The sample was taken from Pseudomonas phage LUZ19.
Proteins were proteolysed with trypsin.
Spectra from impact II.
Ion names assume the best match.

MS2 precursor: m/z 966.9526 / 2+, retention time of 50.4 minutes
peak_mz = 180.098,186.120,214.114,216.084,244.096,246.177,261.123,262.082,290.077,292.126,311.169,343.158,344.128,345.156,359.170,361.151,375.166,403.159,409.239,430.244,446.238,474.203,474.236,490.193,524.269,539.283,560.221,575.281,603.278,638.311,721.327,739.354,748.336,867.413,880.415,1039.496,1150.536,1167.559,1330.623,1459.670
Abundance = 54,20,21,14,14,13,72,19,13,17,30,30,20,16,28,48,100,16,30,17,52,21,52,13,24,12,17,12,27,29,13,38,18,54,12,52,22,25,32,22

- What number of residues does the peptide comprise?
  Peptide length = 17 residues.

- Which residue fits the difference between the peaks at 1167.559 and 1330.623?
  The peaks are 163.064 apart, matching tyrosine (Y) with residue mass 163.063.

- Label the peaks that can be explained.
  246.177 y2, 409.239 y3, 524.269 y4, 638.311 y5, 739.354 y6, 867.413 y8, 1039.496 y10, 1167.559 y11, 1330.623 y12, 1459.670 y13, 261.123 b2, 375.166 b3, 474.236 b4, 603.278 b5, 1150.536 y11-NH3, 575.281 y11-H2O++, 721.327 y13-H2O++, 311.169 b3-CH4SO, 748.336 b6-H2O, 446.238 a4, 262.082 internal M[Oxidation]N, 292.126 internal YQ, 343.158 internal NVE, 361.151 internal M[Oxidation]NV, 490.193 internal M[Oxidation]NVE

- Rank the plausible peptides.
  LM[Oxidation]NVEYQATGATNDYVK
Estimated confidence: 0.99

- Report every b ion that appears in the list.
  b2, b3, b4 and b5.

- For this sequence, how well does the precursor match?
  The calculated m/z comes out at 966.9540, for an error of -1.5 ppm.

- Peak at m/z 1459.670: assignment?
  m/z 1459.670 is assigned as y13, that is, the last 13 residues (EYQATGATNDYVK), charge 1+.

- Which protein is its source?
  Major capsid protein (gp32, A9J7B7), residues 214 to 230.